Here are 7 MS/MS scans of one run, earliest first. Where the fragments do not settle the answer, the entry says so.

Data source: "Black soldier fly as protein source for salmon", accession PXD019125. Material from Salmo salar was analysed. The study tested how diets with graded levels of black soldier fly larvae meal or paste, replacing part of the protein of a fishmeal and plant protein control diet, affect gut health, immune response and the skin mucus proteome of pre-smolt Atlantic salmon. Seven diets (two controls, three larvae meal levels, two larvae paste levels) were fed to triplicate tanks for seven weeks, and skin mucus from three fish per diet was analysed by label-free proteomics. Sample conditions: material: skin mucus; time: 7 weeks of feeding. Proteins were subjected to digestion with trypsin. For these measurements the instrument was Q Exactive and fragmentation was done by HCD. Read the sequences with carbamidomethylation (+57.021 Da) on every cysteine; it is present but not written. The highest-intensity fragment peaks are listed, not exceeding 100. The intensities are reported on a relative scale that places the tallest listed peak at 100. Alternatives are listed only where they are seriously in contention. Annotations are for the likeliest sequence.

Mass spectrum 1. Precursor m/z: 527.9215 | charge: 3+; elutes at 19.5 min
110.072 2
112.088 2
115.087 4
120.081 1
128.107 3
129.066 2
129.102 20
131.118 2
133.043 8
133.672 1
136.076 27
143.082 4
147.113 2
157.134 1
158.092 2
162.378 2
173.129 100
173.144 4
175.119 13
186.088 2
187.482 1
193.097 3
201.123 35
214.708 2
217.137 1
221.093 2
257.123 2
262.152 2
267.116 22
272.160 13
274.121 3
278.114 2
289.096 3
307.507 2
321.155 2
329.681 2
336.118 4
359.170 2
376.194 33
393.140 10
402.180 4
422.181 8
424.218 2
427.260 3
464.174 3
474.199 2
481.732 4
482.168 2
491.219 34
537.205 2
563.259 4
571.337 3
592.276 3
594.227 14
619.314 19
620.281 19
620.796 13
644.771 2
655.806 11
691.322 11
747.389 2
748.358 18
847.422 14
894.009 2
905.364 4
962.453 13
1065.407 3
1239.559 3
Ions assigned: y1 +R at 175.119, y2 +S at 262.152, y3 +N at 376.194, y4 +N[Deamidated] at 491.219, y5 +K at 619.314, y6 +E at 748.358, y7 +V at 847.422, y7^2+ at 424.218, y8 +D at 962.453, y8^2+ at 481.732, y9^2+ +Y at 563.259, y11 +GG at 1239.559, y11^2+ at 620.281, y12^2+ +A at 655.806, y13^2+ +A at 691.322, b2 +SL at 201.123, b3 +A at 272.160, y1-NH3 at 158.092, y3-NH3 at 359.170, y4-NH3 at 474.199, a2 at 173.129, AA-CO internal at 115.087, AG internal at 129.066, AA internal at 143.082, AGG internal at 186.088, GY-CO internal at 193.097, GY internal at 221.093, AAGG internal at 257.123, GGY internal at 278.114, GYD internal at 336.118, GGYD internal at 393.140, immonium R-NH3 at 112.088, immonium Y at 136.076
Potential peptides:
* SLAAGGYDVEKN[Deamidated]NSR (0.95)
Mods: deamidation on N12; Share of listed intensity explained: 73%; Precursor neutral mass: 1580.743 Da

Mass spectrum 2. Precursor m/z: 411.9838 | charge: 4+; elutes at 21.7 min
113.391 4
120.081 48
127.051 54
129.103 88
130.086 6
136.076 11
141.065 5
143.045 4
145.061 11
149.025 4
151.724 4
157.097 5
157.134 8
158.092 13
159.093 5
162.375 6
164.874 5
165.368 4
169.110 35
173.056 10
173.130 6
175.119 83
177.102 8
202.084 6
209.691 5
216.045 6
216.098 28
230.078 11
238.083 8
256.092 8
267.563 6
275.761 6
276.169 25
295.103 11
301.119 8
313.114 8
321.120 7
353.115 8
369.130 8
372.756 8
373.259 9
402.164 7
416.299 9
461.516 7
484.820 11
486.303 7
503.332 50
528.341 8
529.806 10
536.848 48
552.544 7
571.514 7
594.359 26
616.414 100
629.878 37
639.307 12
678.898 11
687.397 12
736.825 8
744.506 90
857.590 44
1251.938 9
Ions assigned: y1 +R at 175.119, y3 +LK at 416.299, y4 +S at 503.332, y5 +L at 616.414, y6 +K at 744.506, y6^2+ at 372.756, y7 +I at 857.590, y9^2+ +SQ at 536.848, y10^2+ +D at 594.359, y11^2+ +A at 629.878, b2 +VG at 157.097, y1-NH3 at 158.092, y4-NH3 at 486.303, y8-NH3^2+ at 484.820, y9-NH3^2+ at 528.341, a2 at 129.103, GD-CO internal at 145.061, GD internal at 173.056, DN-CO internal at 202.084, SQ internal at 216.098, DN internal at 230.078, ADSQ internal at 402.164, y6^2+ M+1 at 373.259
Potential peptides:
* VGDNADSQIKLSLKR selected as M+1 (0.98)
Mods: none; Share of listed intensity explained: 63%; Precursor neutral mass: 1643.906 Da (M+1 peak)

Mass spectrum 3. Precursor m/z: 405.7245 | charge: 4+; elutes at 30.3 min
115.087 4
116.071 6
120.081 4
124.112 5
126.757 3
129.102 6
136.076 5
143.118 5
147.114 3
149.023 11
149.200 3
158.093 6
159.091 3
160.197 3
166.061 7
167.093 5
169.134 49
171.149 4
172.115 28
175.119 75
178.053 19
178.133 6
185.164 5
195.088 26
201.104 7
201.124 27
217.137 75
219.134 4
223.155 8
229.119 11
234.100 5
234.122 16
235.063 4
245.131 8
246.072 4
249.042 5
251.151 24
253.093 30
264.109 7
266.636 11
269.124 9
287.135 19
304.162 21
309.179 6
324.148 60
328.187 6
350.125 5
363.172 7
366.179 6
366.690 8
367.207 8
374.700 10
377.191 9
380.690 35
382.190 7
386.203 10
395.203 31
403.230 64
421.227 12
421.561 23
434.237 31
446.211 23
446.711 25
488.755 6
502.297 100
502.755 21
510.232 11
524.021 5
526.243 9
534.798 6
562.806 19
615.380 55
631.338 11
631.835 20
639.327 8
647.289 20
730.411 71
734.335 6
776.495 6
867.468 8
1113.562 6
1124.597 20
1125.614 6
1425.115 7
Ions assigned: y1 +R at 175.119, y2 +E at 304.162, y3 +V at 403.230, y4 +V at 502.297, y5 +I at 615.380, y6 +D at 730.411, y7 +H at 867.468, y7^2+ at 434.237, y10 +GSI at 1124.597, y10^2+ at 562.806, y11^2+ +H at 631.338, y11^3+ at 421.227, b2 +LM at 245.131, b6 at 639.327, b9^2+ +IHD at 502.755, y1-NH3 at 158.093, y2-NH3 at 287.135, y3-NH3 at 386.203, a2 at 217.137, HG-CO internal at 167.093, HG internal at 195.088, SI internal at 201.124, LH-CO internal at 223.155, DI internal at 229.119, LH internal at 251.151, HD internal at 253.093, DIV internal at 328.187, IHD internal at 366.179, MLH internal at 382.190, LHGS internal at 395.203, y11^3+ M+1 at 421.561, y11^2+ M+1 at 631.835
Potential peptides:
* LMLHGSIHDIVVER selected as M+1 (0.99)
Mods: none; Share of listed intensity explained: 62%; Precursor neutral mass: 1618.869 Da (M+1 peak)

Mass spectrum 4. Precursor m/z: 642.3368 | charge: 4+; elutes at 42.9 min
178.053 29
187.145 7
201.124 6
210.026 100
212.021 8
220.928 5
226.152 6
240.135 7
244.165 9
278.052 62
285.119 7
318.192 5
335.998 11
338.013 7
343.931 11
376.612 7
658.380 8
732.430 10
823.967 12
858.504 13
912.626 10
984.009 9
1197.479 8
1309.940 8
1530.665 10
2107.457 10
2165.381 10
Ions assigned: y2 +PK at 244.165, y7 at 858.504, y11^2+ at 658.380, y14^2+ +PSF at 823.967, b2 +LS at 201.124, b3-H2O at 240.135
Potential peptides:
* LSGGTLDMGSPSFSIEKPEIKFPK selected as M+1 (0.60)
Precursor neutral mass: 2565.318 Da (M+1 peak)

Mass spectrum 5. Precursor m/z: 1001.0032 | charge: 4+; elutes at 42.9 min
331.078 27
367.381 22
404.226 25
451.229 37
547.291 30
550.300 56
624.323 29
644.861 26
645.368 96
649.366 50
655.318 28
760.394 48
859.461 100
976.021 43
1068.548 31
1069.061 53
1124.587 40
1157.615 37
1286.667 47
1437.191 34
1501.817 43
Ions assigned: y3 +QTR at 404.226, y5 +LQ at 645.368, y6 +D at 760.394, y7 +V at 859.461, y11 at 1286.667, y18^2+ at 1068.548, b4 at 451.229, b5 +V at 550.300, b6 +V at 649.366
Potential peptides:
* AIEHVVKQEGGCLEGEQWTFLSSKEANLVDLQQTR selected as M+1 (0.85)
Mods: only the fixed ones; Share of listed intensity explained: 54%; Precursor neutral mass: 3999.984 Da (M+1 peak)

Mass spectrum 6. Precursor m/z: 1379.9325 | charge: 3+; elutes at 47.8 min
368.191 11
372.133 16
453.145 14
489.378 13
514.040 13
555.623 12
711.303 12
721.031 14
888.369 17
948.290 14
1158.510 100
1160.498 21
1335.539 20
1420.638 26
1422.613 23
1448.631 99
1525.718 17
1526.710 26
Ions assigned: y9 at 1158.510, y13 at 1525.718, b8 at 888.369, b12 at 1335.539, b13 +I at 1448.631, a13 at 1420.638, PAAQ internal at 368.191, PNC internal at 372.133, y13 M+1 at 1526.710
Potential peptides:
* TCRNPSGDCSSLIPALEGCYPNCPAAQPYFNEETMK selected as M+3 (0.60)
Precursor neutral mass: 4136.776 Da (M+3 peak)

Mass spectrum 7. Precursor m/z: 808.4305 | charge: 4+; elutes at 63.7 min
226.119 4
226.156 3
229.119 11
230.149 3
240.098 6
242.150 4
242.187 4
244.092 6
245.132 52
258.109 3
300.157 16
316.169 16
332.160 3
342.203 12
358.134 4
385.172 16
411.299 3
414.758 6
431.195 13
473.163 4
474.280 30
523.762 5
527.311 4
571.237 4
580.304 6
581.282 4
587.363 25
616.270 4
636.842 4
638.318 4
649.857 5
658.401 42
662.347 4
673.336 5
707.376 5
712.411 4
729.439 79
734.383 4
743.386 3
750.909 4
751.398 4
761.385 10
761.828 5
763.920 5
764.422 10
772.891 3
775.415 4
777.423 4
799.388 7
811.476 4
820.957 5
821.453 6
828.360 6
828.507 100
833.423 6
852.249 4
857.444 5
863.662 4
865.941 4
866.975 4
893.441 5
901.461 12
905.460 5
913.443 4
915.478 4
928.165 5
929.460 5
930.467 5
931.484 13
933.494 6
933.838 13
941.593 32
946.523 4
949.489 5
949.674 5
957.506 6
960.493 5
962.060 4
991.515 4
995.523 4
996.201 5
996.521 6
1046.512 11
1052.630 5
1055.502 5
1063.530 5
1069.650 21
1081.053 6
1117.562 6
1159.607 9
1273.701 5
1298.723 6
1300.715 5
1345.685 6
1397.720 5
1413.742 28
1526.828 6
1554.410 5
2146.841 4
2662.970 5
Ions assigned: y4 at 474.280, y5 +L at 587.363, y6 +A at 658.401, y7 +A at 729.439, y8 +V at 828.507, y8^2+ at 414.758, y9 +I at 941.593, y10 +Q at 1069.650, y12 +ND at 1298.723, y12^2+ at 649.857, y13 +D at 1413.742, y13^2+ at 707.376, y14 +L at 1526.828, y14^2+ at 763.920, y24^2+ at 1300.715, y28^3+ at 995.523, b2 +ML at 245.132, b3 +A at 316.169, b4 +D at 431.195, y7-NH3 at 712.411, y8-NH3 at 811.476, y10-NH3 at 1052.630, b27-H2O^2+ at 1397.720, DL internal at 229.119, TK internal at 230.149, QI internal at 242.150, DQ internal at 244.092, LAD internal at 300.157, DLL internal at 342.203, NDQ internal at 358.134, ADPT internal at 385.172, DNDQ internal at 473.163, y14^2+ M+1 at 764.422
Potential peptides:
* MLADPTGEFTKAVDLLLDNDQIVAALGNKR selected as M+2 (0.90)
Mods: none; Share of listed intensity explained: 62%; Precursor neutral mass: 3229.693 Da (M+2 peak)